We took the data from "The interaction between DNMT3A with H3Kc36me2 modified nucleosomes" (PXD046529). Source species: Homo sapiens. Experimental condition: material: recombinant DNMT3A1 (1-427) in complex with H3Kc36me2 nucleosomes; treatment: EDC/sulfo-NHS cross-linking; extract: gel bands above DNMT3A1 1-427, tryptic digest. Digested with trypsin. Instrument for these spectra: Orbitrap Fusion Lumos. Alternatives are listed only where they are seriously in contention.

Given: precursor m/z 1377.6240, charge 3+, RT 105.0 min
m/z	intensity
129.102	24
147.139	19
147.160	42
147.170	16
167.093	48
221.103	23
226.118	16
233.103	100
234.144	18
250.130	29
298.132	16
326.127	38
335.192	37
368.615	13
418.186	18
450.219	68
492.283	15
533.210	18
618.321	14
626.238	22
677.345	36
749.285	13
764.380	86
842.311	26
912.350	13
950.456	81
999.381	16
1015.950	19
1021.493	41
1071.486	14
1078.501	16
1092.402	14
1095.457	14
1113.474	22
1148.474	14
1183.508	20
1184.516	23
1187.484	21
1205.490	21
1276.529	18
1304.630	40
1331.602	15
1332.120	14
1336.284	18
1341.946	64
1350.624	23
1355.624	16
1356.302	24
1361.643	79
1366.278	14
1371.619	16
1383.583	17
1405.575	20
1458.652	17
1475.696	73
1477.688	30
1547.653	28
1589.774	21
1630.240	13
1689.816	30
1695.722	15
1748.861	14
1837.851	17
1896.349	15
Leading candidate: H(cam)MNADTDYSIAEAAFNKGETAM(ox)TINGPWAWSNIDTSK
Confidence: 0.45
Other possibilities: HM(cam)NADTDYSIAEAAFNKGETAM(ox)TINGPWAWSNIDTSK, probability 0.25
Neutral mass: 4129.850 Da
Fragment ions, assuming the first:
  234.144 y2
  335.192 y3
  450.219 y4
  677.345 y6
  764.380 y7
  950.456 y8
  1021.493 y9
  1304.630 y11
  1361.643 y12
  1475.696 y13
  1689.816 y15
  326.127 b2
  626.238 b5
  842.311 b7
  1092.402 b9
  1205.490 b10
  1276.529 b11
  1405.575 b12
  1547.653 b14
  129.102 y1-18
  1458.652 y13-17
  1837.851 y34-17(2+)
  1187.484 b10-18
  167.093 a1
  298.132 a2
  1371.619 precursor-18(3+)